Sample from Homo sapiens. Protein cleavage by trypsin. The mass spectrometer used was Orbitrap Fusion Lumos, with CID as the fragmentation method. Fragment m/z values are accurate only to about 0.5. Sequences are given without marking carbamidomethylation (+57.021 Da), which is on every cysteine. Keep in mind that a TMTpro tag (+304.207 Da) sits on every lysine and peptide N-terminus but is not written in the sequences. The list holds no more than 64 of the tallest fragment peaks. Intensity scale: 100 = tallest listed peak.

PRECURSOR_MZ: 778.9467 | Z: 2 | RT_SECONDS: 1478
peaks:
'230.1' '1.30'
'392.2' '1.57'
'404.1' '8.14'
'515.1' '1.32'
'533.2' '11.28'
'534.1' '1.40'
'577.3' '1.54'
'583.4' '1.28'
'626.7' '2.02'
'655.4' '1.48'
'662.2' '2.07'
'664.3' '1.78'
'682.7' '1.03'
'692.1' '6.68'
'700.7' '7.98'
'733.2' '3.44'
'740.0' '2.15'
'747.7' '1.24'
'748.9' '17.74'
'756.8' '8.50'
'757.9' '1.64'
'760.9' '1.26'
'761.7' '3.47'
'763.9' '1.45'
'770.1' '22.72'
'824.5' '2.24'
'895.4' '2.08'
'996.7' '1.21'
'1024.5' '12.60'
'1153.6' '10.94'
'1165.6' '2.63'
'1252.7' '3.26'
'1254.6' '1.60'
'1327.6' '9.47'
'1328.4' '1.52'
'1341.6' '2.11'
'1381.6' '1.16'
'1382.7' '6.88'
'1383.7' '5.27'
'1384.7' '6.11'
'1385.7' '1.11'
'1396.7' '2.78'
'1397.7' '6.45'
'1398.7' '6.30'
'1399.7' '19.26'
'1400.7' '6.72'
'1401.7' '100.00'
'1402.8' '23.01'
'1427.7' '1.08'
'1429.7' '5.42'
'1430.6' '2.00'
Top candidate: SKAEETQR, secure
Modifications: only the fixed ones; Formula: C53[13C]14H115N15[15N]4O22; Calculated monoisotopic mass: 1555.8815 Da; Error: -1.7 ppm; Share of listed intensity explained: 28%; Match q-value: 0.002; Taxon: Homo sapiens; Measured neutral mass: 1555.879 Da; Order not shown by the fragments: T6-Q7
Peak annotations: precursor-H2O^2 (770.1) | b4 (1024.5) | y4 (533.2) | b5 (1153.6) | y3 (404.1) | b7 (1382.7) | b7^2 (692.1) | b7 M+1 (1383.7) | y6 (733.2) | y7 (1165.6) | b2 (824.5) | b3 (895.4) | y5 (662.2) | b1 (392.2) | y4 M+1 (534.1) | y4-H2O (515.1)